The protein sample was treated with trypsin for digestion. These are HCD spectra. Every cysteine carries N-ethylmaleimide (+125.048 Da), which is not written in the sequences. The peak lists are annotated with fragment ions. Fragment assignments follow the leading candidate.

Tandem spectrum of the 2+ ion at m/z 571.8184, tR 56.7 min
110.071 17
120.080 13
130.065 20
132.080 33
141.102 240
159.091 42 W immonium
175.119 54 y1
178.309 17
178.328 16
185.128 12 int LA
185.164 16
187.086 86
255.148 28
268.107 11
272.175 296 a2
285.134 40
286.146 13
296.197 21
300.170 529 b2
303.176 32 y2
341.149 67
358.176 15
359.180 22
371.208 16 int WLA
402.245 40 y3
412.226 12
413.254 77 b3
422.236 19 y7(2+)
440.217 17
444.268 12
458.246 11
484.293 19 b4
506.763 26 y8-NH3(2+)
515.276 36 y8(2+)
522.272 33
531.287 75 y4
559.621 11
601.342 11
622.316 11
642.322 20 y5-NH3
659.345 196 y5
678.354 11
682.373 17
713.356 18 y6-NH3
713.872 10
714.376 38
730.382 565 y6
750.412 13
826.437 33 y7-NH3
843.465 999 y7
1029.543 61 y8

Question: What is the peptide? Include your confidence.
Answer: LWLAQEVQR
Reliability: 99%

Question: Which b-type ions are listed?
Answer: b2, b3 and b4.

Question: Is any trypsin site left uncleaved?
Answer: Count: 0.